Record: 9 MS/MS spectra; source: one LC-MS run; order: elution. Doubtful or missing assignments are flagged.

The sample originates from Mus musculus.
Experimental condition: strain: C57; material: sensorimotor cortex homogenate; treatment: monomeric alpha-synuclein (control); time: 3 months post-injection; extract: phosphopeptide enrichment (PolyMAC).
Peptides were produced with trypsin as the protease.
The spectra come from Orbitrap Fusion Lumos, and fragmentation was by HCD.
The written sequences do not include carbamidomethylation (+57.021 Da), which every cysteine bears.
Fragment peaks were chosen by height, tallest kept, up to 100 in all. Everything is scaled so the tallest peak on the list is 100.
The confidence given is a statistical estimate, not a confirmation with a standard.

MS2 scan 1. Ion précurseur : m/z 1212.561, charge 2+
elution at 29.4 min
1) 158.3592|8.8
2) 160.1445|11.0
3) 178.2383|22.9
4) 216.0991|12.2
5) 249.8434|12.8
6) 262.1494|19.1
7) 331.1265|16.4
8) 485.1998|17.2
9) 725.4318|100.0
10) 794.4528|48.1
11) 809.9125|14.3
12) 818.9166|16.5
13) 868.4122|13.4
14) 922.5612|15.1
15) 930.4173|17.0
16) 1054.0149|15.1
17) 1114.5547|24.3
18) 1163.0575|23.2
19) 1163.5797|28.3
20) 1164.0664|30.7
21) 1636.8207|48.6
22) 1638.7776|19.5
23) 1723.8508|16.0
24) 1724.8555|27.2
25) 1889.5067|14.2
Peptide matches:
#1 SQDATVSPGSEQSEKS(+79.97)PGPIVSR picked at isotope +1 (fairly confident, 90%)
What each peak is:
* 216.0991 = b2
* 262.1494 = y2
* 331.1265 = b3
* 485.1998 = b5-H2O
* 725.4318 = y7
* 794.4528 = y8-H3PO4
* 818.9166 = y16-H3PO4^2
* 922.5612 = y9-H3PO4
* 930.4173 = b10
* 1163.0575 = precursor-H3PO4^2
* 1636.8207 = y16-H3PO4
* 1723.8508 = y17-H3PO4
* 1724.8555 = y17-H3PO4+i

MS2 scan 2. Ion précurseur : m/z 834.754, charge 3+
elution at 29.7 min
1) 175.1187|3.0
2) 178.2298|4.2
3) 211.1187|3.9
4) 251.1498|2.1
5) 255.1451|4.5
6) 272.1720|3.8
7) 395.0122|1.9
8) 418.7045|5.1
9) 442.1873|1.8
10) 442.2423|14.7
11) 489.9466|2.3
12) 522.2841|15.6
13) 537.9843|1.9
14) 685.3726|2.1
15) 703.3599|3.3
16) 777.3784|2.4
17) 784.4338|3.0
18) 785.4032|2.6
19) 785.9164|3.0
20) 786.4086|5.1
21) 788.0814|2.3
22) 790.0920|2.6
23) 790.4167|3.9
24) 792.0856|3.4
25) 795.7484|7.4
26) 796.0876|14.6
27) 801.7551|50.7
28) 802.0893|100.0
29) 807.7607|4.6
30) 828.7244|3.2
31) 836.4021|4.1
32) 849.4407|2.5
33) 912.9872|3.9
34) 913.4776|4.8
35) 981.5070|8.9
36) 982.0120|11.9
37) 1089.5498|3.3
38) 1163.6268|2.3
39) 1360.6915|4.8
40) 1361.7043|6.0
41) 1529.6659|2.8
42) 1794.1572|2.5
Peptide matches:
#1 ARVDHGAEIITQS(+79.97)PSRSSVASPR picked at isotope +1 (fairly confident, 85%)
What each peak is:
* 175.1187 = y1
* 211.1187 = b2-NH3
* 255.1451 = y2-NH3
* 272.1720 = y2
* 418.7045 = b8^2
* 442.2423 = b4
* 522.2841 = y10^2
* 784.4338 = y15-H3PO4^2
* 801.7551 = precursor-H3PO4^3
* 802.0893 = precursor-H3PO4^3+i
* 836.4021 = b8
* 912.9872 = y18-H3PO4^2
* 981.5070 = y19-H3PO4^2
* 982.0120 = y19-H3PO4^2+i
* 1163.6268 = b11
* 1360.6915 = b13-H3PO4
* 1361.7043 = b13-H3PO4+i

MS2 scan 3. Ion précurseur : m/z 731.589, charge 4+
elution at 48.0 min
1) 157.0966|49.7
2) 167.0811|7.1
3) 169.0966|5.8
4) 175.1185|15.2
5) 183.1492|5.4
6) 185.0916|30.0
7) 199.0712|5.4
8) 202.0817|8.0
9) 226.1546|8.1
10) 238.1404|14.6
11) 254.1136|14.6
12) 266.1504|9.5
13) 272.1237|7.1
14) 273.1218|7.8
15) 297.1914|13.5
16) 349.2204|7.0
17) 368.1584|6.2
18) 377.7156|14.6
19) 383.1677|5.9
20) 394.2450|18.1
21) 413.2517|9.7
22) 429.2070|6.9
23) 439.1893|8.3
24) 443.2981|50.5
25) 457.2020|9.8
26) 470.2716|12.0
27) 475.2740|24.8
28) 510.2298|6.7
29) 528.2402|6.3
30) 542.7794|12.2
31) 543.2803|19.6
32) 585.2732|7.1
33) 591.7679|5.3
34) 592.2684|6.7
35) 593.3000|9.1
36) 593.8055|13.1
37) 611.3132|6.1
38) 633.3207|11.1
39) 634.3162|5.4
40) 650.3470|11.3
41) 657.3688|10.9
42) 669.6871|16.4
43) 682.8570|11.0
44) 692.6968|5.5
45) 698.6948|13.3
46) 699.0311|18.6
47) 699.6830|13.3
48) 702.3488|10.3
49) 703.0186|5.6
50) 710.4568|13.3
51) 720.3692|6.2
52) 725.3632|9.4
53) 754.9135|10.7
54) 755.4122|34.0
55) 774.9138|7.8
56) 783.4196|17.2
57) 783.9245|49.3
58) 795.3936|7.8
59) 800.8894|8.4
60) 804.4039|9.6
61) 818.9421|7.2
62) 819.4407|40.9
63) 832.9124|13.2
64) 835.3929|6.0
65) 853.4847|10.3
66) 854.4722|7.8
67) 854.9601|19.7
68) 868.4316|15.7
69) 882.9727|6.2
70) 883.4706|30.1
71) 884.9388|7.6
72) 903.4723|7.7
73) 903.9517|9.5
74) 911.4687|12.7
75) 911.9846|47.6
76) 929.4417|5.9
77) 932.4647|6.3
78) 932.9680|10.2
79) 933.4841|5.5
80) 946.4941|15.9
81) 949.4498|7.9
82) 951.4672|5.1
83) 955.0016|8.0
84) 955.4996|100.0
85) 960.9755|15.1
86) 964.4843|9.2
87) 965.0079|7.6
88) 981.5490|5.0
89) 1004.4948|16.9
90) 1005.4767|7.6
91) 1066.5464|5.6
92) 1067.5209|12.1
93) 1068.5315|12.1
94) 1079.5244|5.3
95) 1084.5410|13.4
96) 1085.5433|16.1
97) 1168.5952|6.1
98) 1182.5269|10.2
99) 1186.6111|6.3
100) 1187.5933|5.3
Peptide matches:
#1 KPPAPPS(+79.97)PVQSQS(+79.97)PS(+79.97)TNWSPAVPAKK (doubtful, 25%)
#2 KPPAPPS(+79.97)PVQSQS(+79.97)PST(+79.97)NWSPAVPAKK (doubtful, 15%)
#3 KPPAPPS(+79.97)PVQSQS(+79.97)PSTNWS(+79.97)PAVPAKK (doubtful, 15%)
#4 KPPAPPS(+79.97)PVQS(+79.97)QS(+79.97)PSTNWSPAVPAKK (doubtful, 10%)
The fragments leave the site open.
What each peak is (top candidate):
* 226.1546 = b2
* 377.7156 = b8-H3PO4^2
* 394.2450 = b4
* 443.2981 = y4
* 657.3688 = b7-H3PO4
* 710.4568 = y7
* 853.4847 = b9-H3PO4
* 951.4672 = b9
* 981.5490 = b10-H3PO4
* 1079.5244 = b10

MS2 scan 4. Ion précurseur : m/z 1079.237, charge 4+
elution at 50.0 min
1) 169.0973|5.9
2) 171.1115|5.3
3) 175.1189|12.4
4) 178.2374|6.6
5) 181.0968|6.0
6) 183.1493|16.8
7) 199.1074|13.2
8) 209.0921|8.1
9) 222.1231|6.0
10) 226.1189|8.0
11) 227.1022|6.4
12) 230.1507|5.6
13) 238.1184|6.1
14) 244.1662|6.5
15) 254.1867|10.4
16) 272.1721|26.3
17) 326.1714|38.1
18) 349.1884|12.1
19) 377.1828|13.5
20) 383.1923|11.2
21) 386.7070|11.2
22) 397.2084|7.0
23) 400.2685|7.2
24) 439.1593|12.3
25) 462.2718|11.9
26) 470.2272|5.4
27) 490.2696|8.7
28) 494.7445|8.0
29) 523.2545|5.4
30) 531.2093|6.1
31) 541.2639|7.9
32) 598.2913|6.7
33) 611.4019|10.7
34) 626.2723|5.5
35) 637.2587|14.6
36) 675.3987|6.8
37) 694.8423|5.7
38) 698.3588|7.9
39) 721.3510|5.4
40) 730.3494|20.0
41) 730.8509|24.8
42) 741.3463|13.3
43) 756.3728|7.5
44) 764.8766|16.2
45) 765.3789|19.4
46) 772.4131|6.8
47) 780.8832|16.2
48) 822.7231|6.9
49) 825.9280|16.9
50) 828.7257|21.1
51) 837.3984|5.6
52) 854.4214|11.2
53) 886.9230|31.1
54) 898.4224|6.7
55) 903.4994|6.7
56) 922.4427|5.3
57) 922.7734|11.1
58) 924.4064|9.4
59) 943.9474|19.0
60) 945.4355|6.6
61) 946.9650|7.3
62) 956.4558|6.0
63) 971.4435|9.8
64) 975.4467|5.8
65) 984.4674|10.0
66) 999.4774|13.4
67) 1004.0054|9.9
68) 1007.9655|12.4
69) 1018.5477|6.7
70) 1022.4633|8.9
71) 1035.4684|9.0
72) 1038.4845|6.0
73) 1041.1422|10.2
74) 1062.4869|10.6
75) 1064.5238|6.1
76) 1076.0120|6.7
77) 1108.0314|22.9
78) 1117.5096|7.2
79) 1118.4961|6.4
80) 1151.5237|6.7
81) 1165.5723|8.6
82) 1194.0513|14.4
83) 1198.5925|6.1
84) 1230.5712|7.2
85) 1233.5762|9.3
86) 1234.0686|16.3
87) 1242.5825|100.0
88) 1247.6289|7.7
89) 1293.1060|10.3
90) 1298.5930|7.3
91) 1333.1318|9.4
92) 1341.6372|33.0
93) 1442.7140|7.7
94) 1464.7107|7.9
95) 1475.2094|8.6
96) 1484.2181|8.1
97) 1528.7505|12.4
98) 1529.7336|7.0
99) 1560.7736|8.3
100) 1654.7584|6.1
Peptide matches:
#1 EPAPLNGS(+79.97)AAELPATKEENQTGPTTTPS(+79.97)DTQDLDM(+15.99)KKPR picked at isotope +2 (tentative, 40%)
#2 EPAPLNGSAAELPAT(+79.97)KEENQTGPTTTPS(+79.97)DTQDLDM(+15.99)KKPR picked at isotope +2 (doubtful, 15%)
#3 EPAPLNGSAAELPATKEENQTGPTTT(+79.97)PS(+79.97)DTQDLDM(+15.99)KKPR picked at isotope +2 (doubtful, 10%)
The fragments leave the site open.
What each peak is (top candidate):
* 175.1189 = y1
* 199.1074 = a2
* 209.0921 = b2-H2O
* 227.1022 = b2
* 272.1721 = y2
* 377.1828 = b4-H2O
* 386.7070 = y6-H2O^2
* 400.2685 = y3
* 490.2696 = b5-H2O
* 611.4019 = y5-CH4SO
* 675.3987 = y5
* 764.8766 = y13-H3PO4^2
* 765.3789 = y13-H3PO4^2+i
* 772.4131 = y6-H2O
* 903.4994 = y7
* 1018.5477 = y8
* 1108.0314 = y20-H3PO4^2
* 1233.5762 = b24-H2O^2
* 1234.0686 = b24-NH3^2
* 1242.5825 = b24^2
* 1247.6289 = y10
* 1293.1060 = b25^2
* 1528.7505 = y13-H3PO4

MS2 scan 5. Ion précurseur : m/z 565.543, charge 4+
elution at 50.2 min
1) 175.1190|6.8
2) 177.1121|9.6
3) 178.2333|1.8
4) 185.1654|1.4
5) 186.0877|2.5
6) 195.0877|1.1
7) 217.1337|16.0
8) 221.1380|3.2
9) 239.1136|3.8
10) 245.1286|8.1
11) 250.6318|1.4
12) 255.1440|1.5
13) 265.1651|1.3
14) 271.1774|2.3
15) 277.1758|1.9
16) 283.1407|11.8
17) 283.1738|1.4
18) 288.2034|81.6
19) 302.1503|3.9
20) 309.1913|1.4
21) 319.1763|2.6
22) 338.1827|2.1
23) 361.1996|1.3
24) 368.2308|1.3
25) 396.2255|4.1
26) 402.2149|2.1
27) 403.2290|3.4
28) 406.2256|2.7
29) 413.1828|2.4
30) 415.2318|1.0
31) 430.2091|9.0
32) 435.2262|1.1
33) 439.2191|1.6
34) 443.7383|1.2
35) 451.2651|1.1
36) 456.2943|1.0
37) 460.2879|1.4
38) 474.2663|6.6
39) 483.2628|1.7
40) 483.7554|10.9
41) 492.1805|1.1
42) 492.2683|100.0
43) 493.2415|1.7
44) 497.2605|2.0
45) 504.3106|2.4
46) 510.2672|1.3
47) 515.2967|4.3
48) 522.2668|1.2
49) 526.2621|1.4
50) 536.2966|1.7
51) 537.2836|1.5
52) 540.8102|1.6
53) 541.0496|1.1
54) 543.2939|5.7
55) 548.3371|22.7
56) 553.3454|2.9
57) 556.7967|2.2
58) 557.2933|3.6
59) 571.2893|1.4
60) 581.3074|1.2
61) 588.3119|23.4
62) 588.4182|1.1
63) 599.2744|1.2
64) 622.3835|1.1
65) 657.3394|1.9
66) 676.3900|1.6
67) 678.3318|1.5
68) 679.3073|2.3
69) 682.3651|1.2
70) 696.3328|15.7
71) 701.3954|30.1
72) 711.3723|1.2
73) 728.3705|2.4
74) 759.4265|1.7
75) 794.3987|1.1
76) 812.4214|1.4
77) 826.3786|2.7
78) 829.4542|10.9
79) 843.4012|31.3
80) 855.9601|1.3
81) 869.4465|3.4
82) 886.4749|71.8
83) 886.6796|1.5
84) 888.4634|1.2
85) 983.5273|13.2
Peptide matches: no confident match

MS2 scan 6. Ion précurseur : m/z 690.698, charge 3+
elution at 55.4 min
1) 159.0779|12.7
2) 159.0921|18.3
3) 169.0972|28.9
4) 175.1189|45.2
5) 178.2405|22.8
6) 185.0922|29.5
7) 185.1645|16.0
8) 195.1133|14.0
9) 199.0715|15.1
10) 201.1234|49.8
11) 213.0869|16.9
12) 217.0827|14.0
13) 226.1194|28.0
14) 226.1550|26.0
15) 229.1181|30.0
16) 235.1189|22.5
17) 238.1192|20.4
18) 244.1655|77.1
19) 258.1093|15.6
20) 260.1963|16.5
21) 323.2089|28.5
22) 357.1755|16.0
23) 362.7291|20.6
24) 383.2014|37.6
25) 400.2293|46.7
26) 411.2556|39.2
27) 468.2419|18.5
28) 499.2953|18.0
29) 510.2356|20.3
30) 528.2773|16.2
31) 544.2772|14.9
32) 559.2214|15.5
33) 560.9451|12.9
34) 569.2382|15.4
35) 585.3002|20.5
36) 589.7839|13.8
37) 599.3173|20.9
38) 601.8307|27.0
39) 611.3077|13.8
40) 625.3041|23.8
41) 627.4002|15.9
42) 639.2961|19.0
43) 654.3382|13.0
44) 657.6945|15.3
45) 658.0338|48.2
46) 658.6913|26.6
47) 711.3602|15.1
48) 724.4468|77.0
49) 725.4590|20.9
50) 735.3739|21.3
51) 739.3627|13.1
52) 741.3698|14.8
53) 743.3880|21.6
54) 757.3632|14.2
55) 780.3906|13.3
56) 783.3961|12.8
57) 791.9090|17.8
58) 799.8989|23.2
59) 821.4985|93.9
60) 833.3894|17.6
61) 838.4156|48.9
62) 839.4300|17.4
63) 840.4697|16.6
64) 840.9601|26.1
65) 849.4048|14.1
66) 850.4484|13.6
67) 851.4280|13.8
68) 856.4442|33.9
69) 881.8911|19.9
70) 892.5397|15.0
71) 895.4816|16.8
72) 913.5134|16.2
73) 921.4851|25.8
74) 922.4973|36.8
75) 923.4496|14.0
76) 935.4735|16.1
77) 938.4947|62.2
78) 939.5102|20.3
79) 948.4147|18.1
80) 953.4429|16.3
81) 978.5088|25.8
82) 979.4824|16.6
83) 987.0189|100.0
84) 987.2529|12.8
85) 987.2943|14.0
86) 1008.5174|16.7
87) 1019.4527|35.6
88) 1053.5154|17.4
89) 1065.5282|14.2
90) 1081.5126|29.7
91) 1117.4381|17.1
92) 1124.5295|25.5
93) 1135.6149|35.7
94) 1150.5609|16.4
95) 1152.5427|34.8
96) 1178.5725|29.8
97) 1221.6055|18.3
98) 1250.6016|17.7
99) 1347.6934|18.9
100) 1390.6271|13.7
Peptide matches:
#1 PPSWVRPDNEAPPKVPQR (confident, 99%)
What each peak is:
* 159.0921 = immonium W
* 175.1189 = y1
* 195.1133 = b2
* 323.2089 = int PPK
* 362.7291 = y6^2
* 383.2014 = y3-NH3
* 400.2293 = y3
* 411.2556 = y7^2
* 468.2419 = b8^2
* 499.2953 = y4
* 589.7839 = b10^2
* 625.3041 = b11^2
* 627.4002 = y5
* 724.4468 = y6
* 743.3880 = y13-H2O^2
* 821.4985 = y7
* 892.5397 = y8
* 935.4735 = b8
* 938.4947 = y16^2
* 978.5088 = y17-NH3^2
* 987.0189 = y17^2
* 1135.6149 = y10
* 1150.5609 = a10
* 1178.5725 = b10
* 1347.6934 = y12

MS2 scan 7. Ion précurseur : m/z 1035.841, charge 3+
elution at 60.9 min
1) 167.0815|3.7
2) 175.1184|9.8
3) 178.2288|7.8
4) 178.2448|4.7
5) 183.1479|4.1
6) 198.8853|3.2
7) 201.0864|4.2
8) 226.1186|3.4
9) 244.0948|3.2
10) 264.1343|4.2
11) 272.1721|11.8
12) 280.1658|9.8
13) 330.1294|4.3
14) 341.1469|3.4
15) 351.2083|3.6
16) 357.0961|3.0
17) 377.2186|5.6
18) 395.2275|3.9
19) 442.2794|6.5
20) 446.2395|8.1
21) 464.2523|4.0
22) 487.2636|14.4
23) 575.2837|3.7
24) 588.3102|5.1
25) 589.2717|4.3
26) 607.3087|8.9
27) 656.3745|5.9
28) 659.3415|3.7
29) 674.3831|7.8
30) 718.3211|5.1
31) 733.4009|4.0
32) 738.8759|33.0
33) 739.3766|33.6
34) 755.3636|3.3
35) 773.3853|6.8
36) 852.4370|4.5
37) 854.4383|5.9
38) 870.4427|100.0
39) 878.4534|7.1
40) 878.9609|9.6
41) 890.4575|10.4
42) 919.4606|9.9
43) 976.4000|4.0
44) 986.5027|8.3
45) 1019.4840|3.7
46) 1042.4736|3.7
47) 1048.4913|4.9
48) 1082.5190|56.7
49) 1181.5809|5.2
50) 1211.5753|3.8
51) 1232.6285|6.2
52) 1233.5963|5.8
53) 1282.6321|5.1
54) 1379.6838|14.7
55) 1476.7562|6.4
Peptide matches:
#1 TTPQTPGPQKESPLS(+79.97)PPTVPDPGGATPGSAR (tentative, 45%)
#2 TTPQTPGPQKES(+79.97)PLSPPTVPDPGGATPGSAR (doubtful, 20%)
#3 TTPQT(+79.97)PGPQKESPLSPPTVPDPGGATPGSAR (doubtful, 15%)
#4 TT(+79.97)PQTPGPQKESPLSPPTVPDPGGATPGSAR (doubtful, 10%)
The fragments leave the site open.
What each peak is (top candidate):
* 175.1184 = y1
* 226.1186 = int PQ
* 395.2275 = int PPTV
* 487.2636 = y5
* 588.3102 = y6
* 607.3087 = int PPTVPD
* 659.3415 = y7
* 738.8759 = y16^2
* 739.3766 = y16^2+i
* 773.3853 = y9
* 852.4370 = y10-H2O
* 870.4427 = y10
* 878.4534 = y19-H3PO4^2
* 878.9609 = y19-H3PO4^2+i
* 986.5027 = y21-H3PO4^2
* 1082.5190 = y12
* 1181.5809 = y13
* 1282.6321 = y14
* 1379.6838 = y15
* 1476.7562 = y16

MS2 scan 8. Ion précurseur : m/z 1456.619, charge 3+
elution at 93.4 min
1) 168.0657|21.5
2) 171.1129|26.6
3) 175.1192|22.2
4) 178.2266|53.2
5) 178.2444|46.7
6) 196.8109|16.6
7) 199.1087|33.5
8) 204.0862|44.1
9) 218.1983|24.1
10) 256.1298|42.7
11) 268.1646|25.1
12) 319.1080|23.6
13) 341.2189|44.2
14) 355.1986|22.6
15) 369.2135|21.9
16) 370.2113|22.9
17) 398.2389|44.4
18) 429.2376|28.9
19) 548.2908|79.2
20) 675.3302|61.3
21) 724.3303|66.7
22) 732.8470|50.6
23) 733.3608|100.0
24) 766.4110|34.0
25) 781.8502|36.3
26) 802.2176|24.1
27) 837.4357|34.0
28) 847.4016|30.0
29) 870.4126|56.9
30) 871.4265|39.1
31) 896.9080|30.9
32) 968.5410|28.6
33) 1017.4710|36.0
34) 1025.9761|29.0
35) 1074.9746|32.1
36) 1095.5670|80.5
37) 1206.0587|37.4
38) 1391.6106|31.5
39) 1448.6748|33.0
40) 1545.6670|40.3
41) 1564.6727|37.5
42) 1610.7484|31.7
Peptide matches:
#1 TPGLSQSLALSS(+79.97)DES(+79.97)LDMIDDEILDDGQS(+79.97)PKHTQSQNR (doubtful, 25%)
#2 TPGLSQSLALS(+79.97)SDES(+79.97)LDMIDDEILDDGQS(+79.97)PKHTQSQNR (doubtful, 20%)
#3 TPGLSQSLALS(+79.97)S(+79.97)DESLDMIDDEILDDGQS(+79.97)PKHTQSQNR (doubtful, 10%)
#4 TPGLSQS(+79.97)LALS(+79.97)SDESLDMIDDEILDDGQS(+79.97)PKHTQSQNR (doubtful, 10%)
The fragments leave the site open.
What each peak is (top candidate):
* 171.1129 = a2
* 175.1192 = y1
* 199.1087 = b2
* 256.1298 = b3
* 268.1646 = int PGL
* 341.2189 = a4
* 355.1986 = int PGLS
* 369.2135 = b4
* 548.2908 = y9^2
* 675.3302 = y12-H3PO4^2
* 724.3303 = y12^2
* 732.8470 = y13-H3PO4^2
* 733.3608 = y6
* 766.4110 = b8-H2O
* 781.8502 = y13^2
* 837.4357 = b9-H2O
* 870.4126 = y7
* 968.5410 = b10
* 1095.5670 = y9
* 1545.6670 = y13-NH3

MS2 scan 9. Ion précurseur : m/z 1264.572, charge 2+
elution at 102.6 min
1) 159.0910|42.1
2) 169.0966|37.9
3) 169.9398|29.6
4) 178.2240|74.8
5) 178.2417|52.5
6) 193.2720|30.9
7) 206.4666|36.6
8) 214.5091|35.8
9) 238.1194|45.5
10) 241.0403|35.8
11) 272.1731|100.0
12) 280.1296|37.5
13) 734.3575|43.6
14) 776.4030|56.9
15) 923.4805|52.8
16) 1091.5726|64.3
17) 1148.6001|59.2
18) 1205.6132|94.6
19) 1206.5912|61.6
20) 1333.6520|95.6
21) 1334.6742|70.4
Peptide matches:
#1 SVAVS(+79.97)PM(+15.99)SPQDGAGGPAFSFQAAPR (tentative, 40%)
#2 S(+79.97)VAVSPM(+15.99)SPQDGAGGPAFSFQAAPR (doubtful, 30%)
#3 SVAVSPM(+15.99)S(+79.97)PQDGAGGPAFSFQAAPR (doubtful, 20%)
The fragments leave the site open.
What each peak is (top candidate):
* 169.0966 = b2-H2O
* 272.1731 = y2
* 776.4030 = y7
* 923.4805 = y8
* 1091.5726 = y10
* 1148.6001 = y11
* 1205.6132 = y12
* 1333.6520 = y14